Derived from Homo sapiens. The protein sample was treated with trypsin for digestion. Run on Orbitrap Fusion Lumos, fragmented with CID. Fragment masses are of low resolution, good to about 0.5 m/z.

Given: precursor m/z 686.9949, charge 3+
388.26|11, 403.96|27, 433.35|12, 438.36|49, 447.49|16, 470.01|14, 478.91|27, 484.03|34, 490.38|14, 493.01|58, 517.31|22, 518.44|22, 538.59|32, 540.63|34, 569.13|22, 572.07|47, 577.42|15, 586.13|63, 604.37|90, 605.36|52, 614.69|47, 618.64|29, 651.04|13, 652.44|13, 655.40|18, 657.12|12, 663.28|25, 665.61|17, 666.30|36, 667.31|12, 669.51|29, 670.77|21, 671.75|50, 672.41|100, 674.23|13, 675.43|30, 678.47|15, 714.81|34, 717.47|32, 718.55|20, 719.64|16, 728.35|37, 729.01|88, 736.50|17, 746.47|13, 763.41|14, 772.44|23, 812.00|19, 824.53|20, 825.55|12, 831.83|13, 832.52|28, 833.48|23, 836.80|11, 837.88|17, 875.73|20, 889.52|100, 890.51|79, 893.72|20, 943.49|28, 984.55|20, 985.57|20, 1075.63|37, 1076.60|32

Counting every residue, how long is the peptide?
A total of 16 residues.

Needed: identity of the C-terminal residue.
Arginine, symbol R.

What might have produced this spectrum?
- (+229.16)-HAPMGTC(+57.02)WGDISENVR [99%]

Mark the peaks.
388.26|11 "y3", 403.96|27 "none", 433.35|12 "none", 438.36|49 "b2", 447.49|16 "none", 470.01|14 "none", 478.91|27 "none", 484.03|34 "none", 490.38|14 "none", 493.01|58 "b7++", 517.31|22 "y4", 518.44|22 "none", 538.59|32 "y9++", 540.63|34 "none", 569.13|22 "none", 572.07|47 "none", 577.42|15 "none", 586.13|63 "b8++", 604.37|90 "y5", 605.36|52 "none", 614.69|47 "b9++", 618.64|29 "y10++", 651.04|13 "none", 652.44|13 "none", 655.40|18 "none", 657.12|12 "none", 663.28|25 "none", 665.61|17 "none", 666.30|36 "b4", 667.31|12 "b4 isotope", 669.51|29 "none", 670.77|21 "none", 671.75|50 "b10++", 672.41|100 "none", 674.23|13 "none", 675.43|30 "none", 678.47|15 "none", 714.81|34 "none", 717.47|32 "y6", 718.55|20 "none", 719.64|16 "none", 728.35|37 "b11++", 729.01|88 "none", 736.50|17 "none", 746.47|13 "none", 763.41|14 "none", 772.44|23 "none", 812.00|19 "none", 824.53|20 "b6", 825.55|12 "b6 isotope", 831.83|13 "none", 832.52|28 "y7", 833.48|23 "none", 836.80|11 "b13++", 837.88|17 "none", 875.73|20 "none", 889.52|100 "y8", 890.51|79 "none", 893.72|20 "b14++", 943.49|28 "none", 984.55|20 "b7", 985.57|20 "none", 1075.63|37 "y9", 1076.60|32 "none"

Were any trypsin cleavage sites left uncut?
Missed cleavages: none.

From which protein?
MBT domain-containing protein 1 (MBTD1, Q05BQ5), residues 162 to 177.

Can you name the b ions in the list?
b2, b4, b6, b7, b8, b9, b10, b11, b13 and b14.

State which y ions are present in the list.
y3, y4, y5, y6, y7, y8, y9 and y10.